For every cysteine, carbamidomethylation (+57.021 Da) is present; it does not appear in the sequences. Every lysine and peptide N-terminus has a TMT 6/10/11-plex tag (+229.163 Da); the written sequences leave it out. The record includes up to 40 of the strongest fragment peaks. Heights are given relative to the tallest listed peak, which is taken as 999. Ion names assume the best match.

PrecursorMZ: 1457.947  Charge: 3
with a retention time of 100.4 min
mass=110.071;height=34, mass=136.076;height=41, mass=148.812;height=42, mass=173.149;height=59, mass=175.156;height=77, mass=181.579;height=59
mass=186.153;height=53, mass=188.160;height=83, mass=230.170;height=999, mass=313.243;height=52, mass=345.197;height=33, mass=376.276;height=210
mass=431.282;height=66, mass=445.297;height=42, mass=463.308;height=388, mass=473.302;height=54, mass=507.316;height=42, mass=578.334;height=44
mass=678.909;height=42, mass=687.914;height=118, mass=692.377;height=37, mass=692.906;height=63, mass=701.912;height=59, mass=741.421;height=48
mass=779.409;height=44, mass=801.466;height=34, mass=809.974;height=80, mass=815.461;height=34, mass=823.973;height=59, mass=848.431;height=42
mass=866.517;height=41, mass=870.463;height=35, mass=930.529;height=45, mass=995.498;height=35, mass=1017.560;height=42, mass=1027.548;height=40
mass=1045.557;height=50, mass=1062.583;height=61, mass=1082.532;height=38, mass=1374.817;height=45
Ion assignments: 376.276: y1, 463.308: y2, 578.334: y3, 692.377: y4, 779.409: y5, 473.302: b2, 1045.557: b8, 701.912: b9 2+, 823.973: b11 2+, 445.297: y2-H2O, 848.431: y6-H3PO4, 995.498: y7-H3PO4, 1082.532: y8-H3PO4, 741.421: b5-H2O, 870.463: b6-NH3, 1027.548: b8-H2O, 692.906: b9-H2O 2+, 815.461: b11-NH3 2+, 1017.560: a8, 230.170: intact tag
Suggested sequence: SRQGTQASKPFLS[Phospho]S[Phospho]ADNEEDEES[Phospho]SFS[Phospho]SNDSK (fair); alternatively SRQGTQASKPFLS[Phospho]S[Phospho]ADNEEDEESS[Phospho]FS[Phospho]SNDSK (speculative); alternatively SRQGTQASKPFLSS[Phospho]ADNEEDEES[Phospho]S[Phospho]FS[Phospho]SNDSK (speculative); alternatively SRQGTQASKPFLS[Phospho]SADNEEDEES[Phospho]S[Phospho]FS[Phospho]SNDSK (speculative)
The peaks do not settle the modification site.

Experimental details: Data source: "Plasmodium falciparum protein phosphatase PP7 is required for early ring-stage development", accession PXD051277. The sample originates from Plasmodium falciparum 3D7. Experimental condition: strain: 3D7 DiCre PP7-HA:loxP; material: schizonts (saponin-lysed parasite pellet); medium: RPMI 1640 with Albumax II in human erythrocytes; extract: SMOAC phosphopeptide enrichment, basic reversed-phase fractionation; tmt channels: vehicle (DMSO) vs rapamycin-induced PP7 disruption, 5 each; fraction: fraction 4. Protein cleavage by trypsin. Instrument: Orbitrap Eclipse (fragmentation by HCD).